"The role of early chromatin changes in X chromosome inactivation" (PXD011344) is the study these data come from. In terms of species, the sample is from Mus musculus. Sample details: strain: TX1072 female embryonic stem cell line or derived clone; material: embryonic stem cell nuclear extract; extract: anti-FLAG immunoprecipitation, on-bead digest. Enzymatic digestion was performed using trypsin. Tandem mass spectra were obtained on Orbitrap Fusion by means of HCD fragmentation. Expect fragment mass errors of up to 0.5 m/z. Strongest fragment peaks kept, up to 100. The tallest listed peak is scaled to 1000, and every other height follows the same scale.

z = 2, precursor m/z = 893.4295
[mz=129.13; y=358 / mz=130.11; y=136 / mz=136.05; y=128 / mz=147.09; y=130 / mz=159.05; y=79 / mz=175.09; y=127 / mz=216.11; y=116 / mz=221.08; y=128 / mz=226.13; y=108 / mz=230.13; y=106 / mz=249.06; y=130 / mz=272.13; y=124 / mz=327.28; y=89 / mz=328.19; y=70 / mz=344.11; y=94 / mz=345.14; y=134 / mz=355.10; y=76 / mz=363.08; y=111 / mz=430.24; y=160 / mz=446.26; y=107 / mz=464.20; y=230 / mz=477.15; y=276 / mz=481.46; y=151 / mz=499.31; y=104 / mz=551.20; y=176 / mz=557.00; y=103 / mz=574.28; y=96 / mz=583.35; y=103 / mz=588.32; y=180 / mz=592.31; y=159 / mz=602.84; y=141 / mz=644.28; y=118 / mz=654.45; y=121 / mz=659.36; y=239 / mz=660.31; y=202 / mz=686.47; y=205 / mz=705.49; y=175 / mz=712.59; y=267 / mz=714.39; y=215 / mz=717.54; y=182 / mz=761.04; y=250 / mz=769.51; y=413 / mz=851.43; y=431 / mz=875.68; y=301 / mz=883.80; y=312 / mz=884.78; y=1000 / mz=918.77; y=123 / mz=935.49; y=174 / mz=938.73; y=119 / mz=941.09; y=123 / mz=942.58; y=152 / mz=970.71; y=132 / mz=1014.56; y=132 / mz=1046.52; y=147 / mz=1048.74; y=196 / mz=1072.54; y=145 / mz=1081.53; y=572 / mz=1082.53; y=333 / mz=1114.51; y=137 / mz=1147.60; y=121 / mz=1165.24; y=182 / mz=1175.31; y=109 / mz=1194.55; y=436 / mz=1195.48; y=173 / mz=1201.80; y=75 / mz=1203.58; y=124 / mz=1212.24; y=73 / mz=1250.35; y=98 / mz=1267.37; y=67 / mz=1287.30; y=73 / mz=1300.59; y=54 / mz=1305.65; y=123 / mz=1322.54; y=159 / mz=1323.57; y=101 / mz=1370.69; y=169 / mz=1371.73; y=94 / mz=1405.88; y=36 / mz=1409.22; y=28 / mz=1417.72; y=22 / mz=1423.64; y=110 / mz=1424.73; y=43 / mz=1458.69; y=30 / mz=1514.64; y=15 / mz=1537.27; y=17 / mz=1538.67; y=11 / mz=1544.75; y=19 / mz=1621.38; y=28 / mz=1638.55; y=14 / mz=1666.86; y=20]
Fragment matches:
* 147.09 = y1 +K
* 551.20 = y5
* 714.39 = y6 +Y
* 851.43 = y7 +H
* 1081.53 = y9 +TE
* 1194.55 = y10 +I
* 769.51 = y13(2+) +NTQ
* 249.06 = b2 +FT
* 592.31 = b5 +NTQ
* 705.49 = b6 +I
* 935.49 = b8 +TE
* 1072.54 = b9 +H
* 129.13 = y1-H2O
* 345.14 = b3-H2O
* 574.28 = b5-H2O
* 221.08 = a2
* 363.08 = y3 or b3
* 446.26 = b4-H2O or y4-H2O
* 464.20 = b4 or y4
* 712.59 = y12(2+) or b12(2+)
* 1305.65 = y11-NH3 or b11-NH3
* 1322.54 = b11 or y11
* 1423.64 = b12 or y12
* 884.78 = prec-H2O(2+)
* 136.05 = immonium Y
* 1082.53 = y9 M+1
* 1195.48 = y10 M+1
Top hit: FTNTQITEHYSTCIK (0.99)
Modifications: none | Formula: C78H120N20O26S | Monoisotopic mass: 1784.8403 Da | Explained intensity: 48% | Source protein: Condensin complex subunit 2 (Ncaph, Q8C156) | Organism: Mus musculus | Precursor neutral mass: 1784.844 Da | Order taken from the database: F1-T2, N3-Q5, T7-E8, S11-I14